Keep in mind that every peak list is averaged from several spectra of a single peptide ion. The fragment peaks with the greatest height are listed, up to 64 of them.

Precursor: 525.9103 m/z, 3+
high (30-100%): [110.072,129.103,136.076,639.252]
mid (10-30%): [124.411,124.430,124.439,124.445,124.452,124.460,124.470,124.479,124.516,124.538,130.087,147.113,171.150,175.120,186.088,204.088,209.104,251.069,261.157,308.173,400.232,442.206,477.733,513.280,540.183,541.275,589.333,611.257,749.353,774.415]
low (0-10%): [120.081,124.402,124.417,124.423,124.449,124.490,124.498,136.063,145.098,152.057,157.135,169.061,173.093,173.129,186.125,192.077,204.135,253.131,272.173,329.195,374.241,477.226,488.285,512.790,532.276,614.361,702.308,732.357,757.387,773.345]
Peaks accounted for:
147.113 → y1+
204.135 → y2+
261.157 → y3+
374.241 → y4+
488.285 → y5+
589.333 → y6+
774.415 → y8+
540.183 → b4+
639.252 → b5+
129.103 → y1-H2O+
130.087 → y1-NH3+
186.125 → y2-H2O+
757.387 → y8-NH3+
442.206 → b4-H3PO4+
541.275 → b5-H3PO4+
611.257 → a5+
136.076 → Y immonium
Top candidate: RS[+79.9663]SEVYGQTNIGGK, tentative; alternatively RSS[+79.9663]EVYGQTNIGGK, tentative
Protein's organism: Escherichia coli

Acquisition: Species: Escherichia coli. Fragmented by HCD.